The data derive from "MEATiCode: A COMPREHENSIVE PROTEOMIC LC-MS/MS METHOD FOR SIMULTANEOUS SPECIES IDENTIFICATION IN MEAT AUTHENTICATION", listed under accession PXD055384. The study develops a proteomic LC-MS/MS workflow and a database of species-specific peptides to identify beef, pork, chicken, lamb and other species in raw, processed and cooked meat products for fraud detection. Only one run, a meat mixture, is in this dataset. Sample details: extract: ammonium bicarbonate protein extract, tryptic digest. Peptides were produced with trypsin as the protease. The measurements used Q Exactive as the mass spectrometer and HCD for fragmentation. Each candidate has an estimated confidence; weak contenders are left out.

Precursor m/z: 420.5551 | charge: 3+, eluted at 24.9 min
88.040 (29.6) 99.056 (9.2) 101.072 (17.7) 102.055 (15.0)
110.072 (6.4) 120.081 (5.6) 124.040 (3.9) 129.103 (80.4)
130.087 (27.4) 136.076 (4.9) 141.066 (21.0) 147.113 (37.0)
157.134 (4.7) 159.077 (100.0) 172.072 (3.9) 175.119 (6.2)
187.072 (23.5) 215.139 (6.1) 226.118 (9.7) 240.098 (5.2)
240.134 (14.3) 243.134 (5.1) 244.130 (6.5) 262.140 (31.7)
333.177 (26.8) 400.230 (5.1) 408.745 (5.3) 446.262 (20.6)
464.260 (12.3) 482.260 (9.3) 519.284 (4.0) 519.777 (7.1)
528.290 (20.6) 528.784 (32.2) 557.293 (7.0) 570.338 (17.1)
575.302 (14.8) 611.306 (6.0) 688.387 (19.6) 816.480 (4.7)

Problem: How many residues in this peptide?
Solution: 11 residues.

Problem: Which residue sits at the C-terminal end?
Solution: That is lysine (K).

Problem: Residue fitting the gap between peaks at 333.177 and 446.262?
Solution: The gap equals 113.085 and corresponds to leucine or isoleucine (L/I), which has a residue mass of 113.084.

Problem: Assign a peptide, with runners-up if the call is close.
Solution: DAQEKLELADK - 0.99

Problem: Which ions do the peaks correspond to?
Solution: y1 (147.113) | y2 (262.140) | y3 (333.177) | y4 (446.262) | y5 (575.302) | y6 (688.387) | y7 (816.480) | y7²⁺ (408.745) | b2 (187.072) | y1-H2O (129.103) | y1-NH3 (130.087) | y2-H2O (244.130) | y5-H2O (557.293) | y7-NH3²⁺ (400.230) | y8-H2O²⁺ (464.260) | y9-H2O²⁺ (528.290) | y9-NH3²⁺ (528.784) | a1 (88.040) | a2 (159.077) | internal-LE-CO (215.139) | internal-LE (243.134) | imm Q (101.072) | imm E (102.055)

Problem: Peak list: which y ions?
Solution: y1, y2, y3, y4, y5, y6 and y7.

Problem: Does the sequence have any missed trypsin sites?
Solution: The missed-cleavage count is 1, with no cut after K5.

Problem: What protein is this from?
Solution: Tropomyosin alpha-1 chain (TPM1, P04268, Gallus gallus), residues 66 to 76 (other genes whose proteins hold it: 3).